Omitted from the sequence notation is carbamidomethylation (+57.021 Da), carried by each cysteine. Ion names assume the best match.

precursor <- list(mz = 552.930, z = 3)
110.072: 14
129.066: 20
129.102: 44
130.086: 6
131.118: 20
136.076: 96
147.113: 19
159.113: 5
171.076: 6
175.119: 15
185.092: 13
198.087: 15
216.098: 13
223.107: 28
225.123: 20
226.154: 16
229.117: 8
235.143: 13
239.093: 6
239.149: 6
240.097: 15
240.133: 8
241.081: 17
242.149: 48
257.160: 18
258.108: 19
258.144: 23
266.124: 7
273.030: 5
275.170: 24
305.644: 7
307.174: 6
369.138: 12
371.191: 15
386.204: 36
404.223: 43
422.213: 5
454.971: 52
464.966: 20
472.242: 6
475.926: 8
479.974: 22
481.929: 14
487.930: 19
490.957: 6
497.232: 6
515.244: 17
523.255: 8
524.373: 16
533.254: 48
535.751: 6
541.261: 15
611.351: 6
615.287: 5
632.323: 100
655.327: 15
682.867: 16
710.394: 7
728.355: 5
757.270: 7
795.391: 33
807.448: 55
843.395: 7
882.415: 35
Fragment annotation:
m/z 129.102: y1-H2O
m/z 130.086: y1-NH3
m/z 136.076: imm. Y
m/z 147.113: y1
m/z 198.087: internal SQ-H2O
m/z 216.098: internal SQ
m/z 225.123: b2-NH3
m/z 229.117: internal VE
m/z 240.097: internal QE-H2O
m/z 242.149: b2
m/z 257.160: y2-H2O
m/z 258.108: internal QE
m/z 258.144: y2-NH3
m/z 275.170: y2
m/z 371.191: b3
m/z 386.204: y3-H2O
m/z 472.242: b4
m/z 497.232: y8-NH3 2+
m/z 515.244: y4-H2O
m/z 533.254: y4
m/z 541.261: b5-H2O
m/z 615.287: y5-NH3
m/z 632.323: y5
m/z 795.391: y6
m/z 843.395: b8-H2O
m/z 882.415: y7
Proposed peptide: LQETSSQSYVEEQK at M+1 90%
PTMs: none
Monoisotopic mass: 1654.7686 Da
Measured neutral mass: 1655.768 Da (M+1 peak)
Residues the ladder does not order: L1-Q2, S5-Q7

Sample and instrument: The analysed material came from Homo sapiens. The proteins had been digested by trypsin. The fragmentation method was HCD.